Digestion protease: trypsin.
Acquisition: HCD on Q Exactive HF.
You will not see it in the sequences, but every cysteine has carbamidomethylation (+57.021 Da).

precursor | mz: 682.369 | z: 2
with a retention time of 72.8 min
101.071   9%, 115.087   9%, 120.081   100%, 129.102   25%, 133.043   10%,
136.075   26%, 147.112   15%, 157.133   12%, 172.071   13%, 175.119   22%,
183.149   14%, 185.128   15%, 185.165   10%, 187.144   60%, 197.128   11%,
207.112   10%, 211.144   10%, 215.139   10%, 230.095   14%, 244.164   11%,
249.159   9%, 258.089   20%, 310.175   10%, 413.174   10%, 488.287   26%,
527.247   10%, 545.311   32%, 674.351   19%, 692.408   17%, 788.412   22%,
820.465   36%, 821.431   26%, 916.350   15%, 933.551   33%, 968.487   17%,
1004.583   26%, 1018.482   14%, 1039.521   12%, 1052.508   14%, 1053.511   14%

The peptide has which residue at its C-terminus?
That is arginine (R).

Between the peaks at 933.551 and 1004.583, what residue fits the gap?
The gap comes to 71.032. The residue that fits is alanine (A), residue mass 71.037.

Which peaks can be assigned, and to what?
120.081 (immonium F) | 820.465 (y6) | 933.551 (y7) | 1004.583 (y8) | 175.119 (y1) | 692.408 (y5) | 172.071 (b2) | 527.247 (b6-NH3) | 413.174 (b5-H2O) | 101.071 (immonium Q)

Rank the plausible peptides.
1. GNSTAIQELFKR (0.99)